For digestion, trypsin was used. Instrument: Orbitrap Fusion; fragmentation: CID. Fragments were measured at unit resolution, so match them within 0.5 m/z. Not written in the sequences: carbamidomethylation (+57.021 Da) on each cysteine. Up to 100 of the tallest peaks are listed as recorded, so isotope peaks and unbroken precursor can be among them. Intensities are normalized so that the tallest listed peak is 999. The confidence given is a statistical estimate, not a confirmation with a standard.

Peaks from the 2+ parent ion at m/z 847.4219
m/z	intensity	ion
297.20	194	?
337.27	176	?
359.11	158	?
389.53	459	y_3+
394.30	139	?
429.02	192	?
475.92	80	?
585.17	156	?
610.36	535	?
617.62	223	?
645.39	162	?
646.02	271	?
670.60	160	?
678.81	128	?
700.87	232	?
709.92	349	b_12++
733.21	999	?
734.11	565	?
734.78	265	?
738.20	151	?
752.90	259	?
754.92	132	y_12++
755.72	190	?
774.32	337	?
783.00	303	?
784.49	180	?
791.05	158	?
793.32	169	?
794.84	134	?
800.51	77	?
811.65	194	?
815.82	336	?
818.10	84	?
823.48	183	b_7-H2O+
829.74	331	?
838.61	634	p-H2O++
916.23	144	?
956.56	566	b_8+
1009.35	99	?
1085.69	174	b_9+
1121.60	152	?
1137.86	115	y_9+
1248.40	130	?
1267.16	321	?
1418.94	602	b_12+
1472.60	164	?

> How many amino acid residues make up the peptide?
The peptide is 14 residues long.

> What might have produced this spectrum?
ANNEQKRDEGYIEK, probability 0.99

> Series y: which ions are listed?
y3, y9 and y12.